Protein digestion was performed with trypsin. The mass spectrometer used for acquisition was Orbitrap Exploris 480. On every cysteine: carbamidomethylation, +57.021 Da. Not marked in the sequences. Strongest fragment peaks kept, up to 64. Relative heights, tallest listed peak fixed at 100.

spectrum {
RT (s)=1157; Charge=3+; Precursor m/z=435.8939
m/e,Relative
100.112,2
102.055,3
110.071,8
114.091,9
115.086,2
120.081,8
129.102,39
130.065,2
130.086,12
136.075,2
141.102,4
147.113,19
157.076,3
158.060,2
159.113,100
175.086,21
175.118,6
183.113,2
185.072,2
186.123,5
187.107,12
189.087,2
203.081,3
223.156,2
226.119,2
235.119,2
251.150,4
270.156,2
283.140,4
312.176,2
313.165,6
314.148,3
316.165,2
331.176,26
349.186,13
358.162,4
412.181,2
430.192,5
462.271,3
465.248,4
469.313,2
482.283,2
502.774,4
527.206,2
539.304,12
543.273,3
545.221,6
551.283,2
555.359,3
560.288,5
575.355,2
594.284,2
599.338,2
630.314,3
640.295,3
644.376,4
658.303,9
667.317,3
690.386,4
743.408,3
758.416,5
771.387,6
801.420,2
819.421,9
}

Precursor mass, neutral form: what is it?
The m/z less the proton mass (1.00728), all multiplied by 3, is 1304.660 Da.

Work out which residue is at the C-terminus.
K, lysine.

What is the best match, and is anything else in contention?
SVDGKEDLIW(ox)K
Probability correct: 90%

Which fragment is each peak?
- y(1), 147.113
- y(2), 349.186
- y(3), 462.271
- y(4), 575.355
- y(5), 690.386
- y(6), 819.421
- y(8)++, 502.774
- y(9)++, 560.288
- b(2), 187.107
- y(1)-H2O, 129.102
- y(1)-NH3, 130.086
- y(2)-H2O, 331.176
- y(6)-H2O, 801.420
- y(9)-H2O++, 551.283
- a(2), 159.113
- int. GK, 186.123
- int. IW(ox), 316.165
- int. EDL, 358.162
- int. DGKE, 430.192
- imm(E), 102.055

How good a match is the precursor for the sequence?
Compared with the calculated m/z (435.8944), the error amounts to -1.0 ppm.

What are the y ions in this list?
y1, y2, y3, y4, y5, y6, y8 and y9.

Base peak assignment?
m/z 159.113 is labelled a(2), which refers to the first 2 residues (SV), charge 1+, minus CO.